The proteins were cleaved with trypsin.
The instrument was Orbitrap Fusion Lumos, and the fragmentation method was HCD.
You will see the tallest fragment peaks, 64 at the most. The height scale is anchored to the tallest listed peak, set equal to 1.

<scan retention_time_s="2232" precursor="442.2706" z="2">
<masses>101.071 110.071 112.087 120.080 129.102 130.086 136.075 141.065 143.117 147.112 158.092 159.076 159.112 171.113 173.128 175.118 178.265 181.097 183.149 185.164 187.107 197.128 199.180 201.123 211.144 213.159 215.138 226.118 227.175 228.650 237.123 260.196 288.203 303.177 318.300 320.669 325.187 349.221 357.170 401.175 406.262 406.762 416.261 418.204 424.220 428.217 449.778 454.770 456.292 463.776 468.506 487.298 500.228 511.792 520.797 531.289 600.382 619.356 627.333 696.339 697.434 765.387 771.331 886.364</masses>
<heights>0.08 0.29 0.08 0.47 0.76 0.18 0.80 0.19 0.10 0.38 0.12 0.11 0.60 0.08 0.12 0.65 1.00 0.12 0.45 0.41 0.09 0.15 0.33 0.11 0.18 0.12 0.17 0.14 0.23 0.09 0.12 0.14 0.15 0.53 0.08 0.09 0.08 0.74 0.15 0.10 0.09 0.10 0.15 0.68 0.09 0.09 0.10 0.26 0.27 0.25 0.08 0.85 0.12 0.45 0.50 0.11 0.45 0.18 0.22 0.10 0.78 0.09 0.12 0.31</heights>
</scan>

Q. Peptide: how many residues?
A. The peptide is 8 residues long.

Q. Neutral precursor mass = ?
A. A neutral mass of 882.527 Da follows from (m/z − 1.00728) × 2.

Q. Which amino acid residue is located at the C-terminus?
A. R (arginine).

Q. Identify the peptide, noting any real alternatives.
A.
- SVPLALQR [almost certain, 99%]

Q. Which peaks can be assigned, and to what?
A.
101.07  imm. Q
112.09  imm. R-NH3
158.09  y1-NH3+
159.11  a2+
175.12  y1+
187.11  b2+
303.18  y2+
349.22  y6++
416.26  y3+
487.30  y4+
600.38  y5+
697.43  y6+

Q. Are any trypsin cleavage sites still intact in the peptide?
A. No.

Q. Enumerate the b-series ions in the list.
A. b2.

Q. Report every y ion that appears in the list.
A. y1, y2, y3, y4, y5 and y6.